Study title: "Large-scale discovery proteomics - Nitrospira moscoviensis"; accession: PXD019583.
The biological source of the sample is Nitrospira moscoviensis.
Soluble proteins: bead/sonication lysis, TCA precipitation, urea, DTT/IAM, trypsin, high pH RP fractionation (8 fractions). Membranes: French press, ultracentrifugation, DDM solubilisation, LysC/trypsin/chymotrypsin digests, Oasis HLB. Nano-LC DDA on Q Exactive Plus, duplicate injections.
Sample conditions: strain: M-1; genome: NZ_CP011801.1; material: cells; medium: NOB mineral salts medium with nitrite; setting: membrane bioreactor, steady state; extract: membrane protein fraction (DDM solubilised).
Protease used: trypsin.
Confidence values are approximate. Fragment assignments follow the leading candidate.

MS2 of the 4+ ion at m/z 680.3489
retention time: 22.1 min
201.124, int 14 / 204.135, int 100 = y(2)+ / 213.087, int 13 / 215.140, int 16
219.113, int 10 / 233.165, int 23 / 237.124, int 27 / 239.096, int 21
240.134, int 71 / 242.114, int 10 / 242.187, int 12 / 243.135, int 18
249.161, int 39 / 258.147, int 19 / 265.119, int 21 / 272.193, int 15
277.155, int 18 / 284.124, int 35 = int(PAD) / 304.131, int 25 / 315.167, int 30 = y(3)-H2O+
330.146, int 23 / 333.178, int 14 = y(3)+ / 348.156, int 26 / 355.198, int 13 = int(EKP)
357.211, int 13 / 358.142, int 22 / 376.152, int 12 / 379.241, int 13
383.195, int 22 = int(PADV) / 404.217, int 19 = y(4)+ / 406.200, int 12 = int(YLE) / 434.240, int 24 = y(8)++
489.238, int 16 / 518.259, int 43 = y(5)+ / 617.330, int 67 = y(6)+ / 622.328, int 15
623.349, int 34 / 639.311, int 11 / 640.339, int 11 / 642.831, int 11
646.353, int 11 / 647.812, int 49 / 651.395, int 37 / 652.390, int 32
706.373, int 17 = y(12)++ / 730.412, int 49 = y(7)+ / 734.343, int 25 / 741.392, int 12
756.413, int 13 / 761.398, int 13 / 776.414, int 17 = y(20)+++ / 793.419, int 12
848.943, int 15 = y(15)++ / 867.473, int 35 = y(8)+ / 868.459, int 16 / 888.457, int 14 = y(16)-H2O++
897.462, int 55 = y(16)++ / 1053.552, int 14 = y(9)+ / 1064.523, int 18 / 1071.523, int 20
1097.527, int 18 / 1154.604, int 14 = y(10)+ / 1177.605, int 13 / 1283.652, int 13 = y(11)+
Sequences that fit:
1. (ac)-M(ox)TTYLEKPADVKETWHLVNAEGK, probability 60%
2. M(ox)TTYLEK(ac)PADVKETWHLVNAEGK, probability 30%
Positional isomers that this scan does not fully resolve.
Protein match: Large ribosomal subunit protein uL13 (rplM, A0A0K2GC42)